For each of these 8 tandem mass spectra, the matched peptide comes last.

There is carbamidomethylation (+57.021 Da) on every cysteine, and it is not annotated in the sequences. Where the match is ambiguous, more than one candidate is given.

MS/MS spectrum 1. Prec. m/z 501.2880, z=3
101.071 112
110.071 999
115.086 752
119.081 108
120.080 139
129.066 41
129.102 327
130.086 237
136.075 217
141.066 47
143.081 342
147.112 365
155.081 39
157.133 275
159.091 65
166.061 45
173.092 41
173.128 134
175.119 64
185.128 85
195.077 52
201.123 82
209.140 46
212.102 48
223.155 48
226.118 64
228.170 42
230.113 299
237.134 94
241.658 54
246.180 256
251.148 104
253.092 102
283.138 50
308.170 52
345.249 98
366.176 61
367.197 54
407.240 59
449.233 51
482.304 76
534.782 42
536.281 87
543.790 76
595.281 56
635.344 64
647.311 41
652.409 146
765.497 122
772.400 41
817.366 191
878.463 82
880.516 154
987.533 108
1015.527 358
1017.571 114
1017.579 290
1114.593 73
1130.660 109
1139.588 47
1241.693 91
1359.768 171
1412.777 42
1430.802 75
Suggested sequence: AATQLHDIGLHVVK (prob. 99%)
Chemical formula: C67H112N20O19
Annotated peaks: 110.071: imm. H | 115.086: a2 | 147.112: y1 | 143.081: b2 | 129.102: y1-H2O | 230.113: int. TQ | 1017.579: y9 | 246.180: y2 | 130.086: y1-NH3 | 1359.768: y12 | 880.516: y8 | 652.409: y6 | 173.128: y3++ | 765.497: y7 | 101.071: imm. Q | 1130.660: y10 | 251.148: int. LH | 253.092: int. HD | 345.249: y3 | 237.134: int. HV | 1241.693: y11-NH3 | 482.304: y4 | 1430.802: y13 | 226.118: b3-H2O | 366.176: int. LHD | 407.240: int. GLHV | 241.658: y4++ | 308.170: int. GLH | 212.102: int. TQ-H2O | 223.155: int. LH-CO | 1139.588: b11-H2O | 209.140: int. HV-CO | 228.170: y2-H2O | 1412.777: y13-H2O | 173.092: int. AT | 155.081: int. AT-H2O

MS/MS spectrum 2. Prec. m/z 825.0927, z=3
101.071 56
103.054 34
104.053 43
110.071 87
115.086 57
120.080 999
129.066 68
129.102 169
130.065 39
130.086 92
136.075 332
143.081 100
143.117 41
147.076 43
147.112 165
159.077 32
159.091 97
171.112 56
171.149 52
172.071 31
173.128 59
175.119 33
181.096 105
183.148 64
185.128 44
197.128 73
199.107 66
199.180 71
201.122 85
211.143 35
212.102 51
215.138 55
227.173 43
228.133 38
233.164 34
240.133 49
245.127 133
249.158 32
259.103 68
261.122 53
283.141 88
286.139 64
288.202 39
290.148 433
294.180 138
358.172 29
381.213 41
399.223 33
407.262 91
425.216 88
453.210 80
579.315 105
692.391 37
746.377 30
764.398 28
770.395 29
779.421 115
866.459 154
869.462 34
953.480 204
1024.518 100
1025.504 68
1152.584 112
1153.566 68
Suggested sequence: AAFYPTISLSGNVGAASSSLGDLFK (prob. 99%)
Chemical formula: C112H173N27O36
Annotated peaks: 120.080: imm. F | 290.148: b3 | 136.075: imm. Y | 953.480: y9 | 129.102: y1-H2O | 147.112: y1 | 866.459: y8 | 294.180: y2 | 779.421: y7 | 1152.584: y12 | 579.315: y5 | 181.096: int. PT-H2O | 1024.518: y10 | 143.081: b2 | 130.086: y1-NH3 | 407.262: y3 | 425.216: y8-NH3++ | 201.122: int. IS | 453.210: b4 | 197.128: int. TI-H2O | 129.066: int. GA | 259.103: int. SGN | 199.107: int. PT | 286.139: int. LGD | 173.128: int. IS-CO | 115.086: a2 | 171.112: int. LG | 101.071: int. GA-CO | 215.138: int. TI | 261.122: int. YP | 143.117: int. LG-CO | 381.213: y7-H2O++ | 228.133: int. VGA | 692.391: y6 | 399.223: int. PTIS | 159.077: int. AS | 172.071: int. GN | 746.377: b7-H2O | 358.172: int. SGNV | 764.398: b7

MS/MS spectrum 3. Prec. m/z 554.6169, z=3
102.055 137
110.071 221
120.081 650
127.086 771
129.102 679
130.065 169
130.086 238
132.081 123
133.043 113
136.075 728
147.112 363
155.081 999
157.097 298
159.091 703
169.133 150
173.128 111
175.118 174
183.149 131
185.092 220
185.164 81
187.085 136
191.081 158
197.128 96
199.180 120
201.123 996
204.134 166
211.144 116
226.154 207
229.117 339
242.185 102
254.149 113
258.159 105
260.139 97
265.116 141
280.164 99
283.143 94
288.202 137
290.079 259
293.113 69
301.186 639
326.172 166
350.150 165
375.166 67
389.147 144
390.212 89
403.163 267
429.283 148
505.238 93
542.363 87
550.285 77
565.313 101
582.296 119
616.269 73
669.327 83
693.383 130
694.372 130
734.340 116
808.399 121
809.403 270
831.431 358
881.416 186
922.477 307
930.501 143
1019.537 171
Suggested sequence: GPVEYWVCEIKPGK (prob. 99%)
Chemical formula: C77H116N18O21S
Annotated peaks: 155.081: b2 | 127.086: a2 | 136.075: imm. Y | 159.091: imm. W | 129.102: y1-H2O | 301.186: y3 | 147.112: y1 | 831.431: y7 | 403.163: int. CEI | 130.086: y1-NH3 | 226.154: a3 | 326.172: int. PVE | 204.134: y2 | 429.283: y4 | 389.147: int. VCE | 930.501: y8 | 102.055: imm. E | 133.043: imm. C(cam) | 254.149: b3 | 542.363: y5 | 550.285: y9-NH3++

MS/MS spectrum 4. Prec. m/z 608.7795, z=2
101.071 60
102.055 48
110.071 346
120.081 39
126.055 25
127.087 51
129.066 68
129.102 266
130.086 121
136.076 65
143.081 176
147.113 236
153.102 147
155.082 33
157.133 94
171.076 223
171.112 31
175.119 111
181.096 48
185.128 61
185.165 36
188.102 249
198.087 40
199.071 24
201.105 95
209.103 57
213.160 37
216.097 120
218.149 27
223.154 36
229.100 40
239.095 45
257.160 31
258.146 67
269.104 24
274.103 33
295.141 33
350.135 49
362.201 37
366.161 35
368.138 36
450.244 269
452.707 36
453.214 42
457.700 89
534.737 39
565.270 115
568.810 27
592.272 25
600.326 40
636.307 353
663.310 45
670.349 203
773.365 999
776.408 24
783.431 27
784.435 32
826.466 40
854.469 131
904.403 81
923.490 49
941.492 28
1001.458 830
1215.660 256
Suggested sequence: NTPMHADFQR (prob. 99%)
Chemical formula: C51H77N17O16S
Annotated peaks: 773.365: y6 | 1001.458: y8 | 636.307: y5 | 110.071: imm. H | 450.244: y3 | 188.102: a2 | 216.097: b2 | 565.270: y4 | 175.119: y1 | 201.105: int. PM-CO | 904.403: y7 | 101.071: imm. Q | 209.103: int. HA | 198.087: b2-H2O | 229.100: int. PM | 120.081: imm. F | 452.707: y7++ | 295.141: b3-H2O | 269.104: int. MH | 199.071: b2-NH3

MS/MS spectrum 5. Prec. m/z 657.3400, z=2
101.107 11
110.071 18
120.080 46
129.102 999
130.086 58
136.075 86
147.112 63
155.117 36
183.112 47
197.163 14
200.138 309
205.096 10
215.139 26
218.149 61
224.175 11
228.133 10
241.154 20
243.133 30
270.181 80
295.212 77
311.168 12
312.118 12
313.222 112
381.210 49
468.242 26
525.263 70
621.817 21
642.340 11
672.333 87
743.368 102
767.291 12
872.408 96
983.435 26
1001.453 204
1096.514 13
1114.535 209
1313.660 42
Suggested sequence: AKIEEAFGSYAK (prob. 99%)
Chemical formula: C60H92N14O19
Annotated peaks: 129.102: y1-H2O | 200.138: b2 | 1114.535: y10 | 1001.453: y9 | 313.222: b3 | 743.368: y7 | 872.408: y8 | 672.333: y6 | 136.075: imm. Y | 295.212: b3-H2O | 525.263: y5 | 147.112: y1 | 218.149: y2 | 130.086: y1-NH3 | 381.210: y3 | 183.112: b2-NH3 | 120.080: imm. F | 1313.660: parent | 243.133: int. IE | 215.139: int. IE-CO | 468.242: y4 | 983.435: y9-H2O | 621.817: y11++ | 1096.514: b10 | 101.107: imm. K | 642.340: b6 | 205.096: int. FG

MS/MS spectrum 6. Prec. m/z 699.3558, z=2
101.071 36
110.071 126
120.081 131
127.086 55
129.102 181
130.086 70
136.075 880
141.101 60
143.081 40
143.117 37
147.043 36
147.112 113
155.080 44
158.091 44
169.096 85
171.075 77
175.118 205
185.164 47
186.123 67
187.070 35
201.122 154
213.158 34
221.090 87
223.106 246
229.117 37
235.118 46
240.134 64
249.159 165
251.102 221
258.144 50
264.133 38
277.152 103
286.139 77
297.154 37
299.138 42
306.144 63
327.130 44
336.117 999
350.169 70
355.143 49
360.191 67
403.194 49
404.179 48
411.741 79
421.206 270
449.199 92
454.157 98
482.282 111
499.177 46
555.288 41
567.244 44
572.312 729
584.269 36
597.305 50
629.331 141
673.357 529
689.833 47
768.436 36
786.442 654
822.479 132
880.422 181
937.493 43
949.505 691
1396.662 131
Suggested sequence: YGDIYLTPAQTR (prob. 99%)
Chemical formula: C63H96N16O20
Annotated peaks: 336.117: b3 | 136.075: imm. Y | 572.312: y5 | 949.505: y8 | 786.442: y7 | 673.357: y6 | 421.206: a4 | 175.118: y1 | 249.159: int. IY-CO | 201.122: int. DI-CO | 277.152: int. IY | 449.199: b4 | 221.090: b2 | 169.096: int. PA | 286.139: int. GDI | 141.101: int. PA-CO | 158.091: y1-NH3 | 555.288: y5-NH3 | 229.117: int. DI | 297.154: int. PAQ | 101.071: imm. Q | 768.436: y7-H2O

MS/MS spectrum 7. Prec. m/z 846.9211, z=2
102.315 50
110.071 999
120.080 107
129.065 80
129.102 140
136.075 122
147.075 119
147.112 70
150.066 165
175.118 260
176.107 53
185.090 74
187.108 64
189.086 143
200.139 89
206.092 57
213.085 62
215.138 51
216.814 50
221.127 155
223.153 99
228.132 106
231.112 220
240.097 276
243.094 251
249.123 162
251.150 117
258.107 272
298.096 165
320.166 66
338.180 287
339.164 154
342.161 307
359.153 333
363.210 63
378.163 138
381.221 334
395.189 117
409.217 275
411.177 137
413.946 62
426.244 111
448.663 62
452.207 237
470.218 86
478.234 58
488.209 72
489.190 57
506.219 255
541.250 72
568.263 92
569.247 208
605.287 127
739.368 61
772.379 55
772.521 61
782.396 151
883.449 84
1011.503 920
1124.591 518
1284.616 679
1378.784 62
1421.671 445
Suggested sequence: GTLHCIGATTITEYR (prob. 99%)
Chemical formula: C72H117N21O24S
From protein: Chaperone ATPase (DASC09_013090, A0AAV5QGY0)
Annotated peaks: 110.071: imm. H | 1011.503: y9 | 1284.616: y11 | 1124.591: y10 | 1421.671: y12 | 381.221: a4 | 338.180: y2 | 409.217: b4 | 175.118: y1 | 569.247: b5 | 298.096: int. HC | 782.396: y6 | 411.177: int. LHC | 136.075: imm. Y | 251.150: int. LH | 223.153: int. LH-CO | 568.263: y4 | 883.449: y7 | 129.065: int. GA | 541.250: a5 | 215.138: int. TL

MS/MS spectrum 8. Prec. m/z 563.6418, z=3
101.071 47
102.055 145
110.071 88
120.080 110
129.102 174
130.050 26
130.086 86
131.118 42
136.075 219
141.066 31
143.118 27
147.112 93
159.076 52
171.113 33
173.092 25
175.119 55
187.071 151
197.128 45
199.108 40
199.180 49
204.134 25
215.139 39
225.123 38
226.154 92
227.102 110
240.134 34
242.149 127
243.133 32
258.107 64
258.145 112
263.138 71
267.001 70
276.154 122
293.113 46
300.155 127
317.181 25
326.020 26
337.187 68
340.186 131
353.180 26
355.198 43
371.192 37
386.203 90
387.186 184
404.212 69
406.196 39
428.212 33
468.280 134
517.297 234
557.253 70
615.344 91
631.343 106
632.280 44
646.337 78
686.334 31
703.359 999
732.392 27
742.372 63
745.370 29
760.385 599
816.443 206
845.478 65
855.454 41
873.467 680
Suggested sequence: TTNMLVRLEQSLQR (prob. 85%)
Chemical formula: C70H125N23O23S
Annotated peaks: 873.467: y7 | 760.385: y6 | 102.055: imm. E | 631.343: y5 | 742.372: y6-H2O | 175.119: y1 | 101.071: imm. Q | 855.454: y7-H2O

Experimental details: Proteolysis: trypsin. Data acquired on Q Exactive. Charge deconvolution was applied to those fragments whose charge was readable.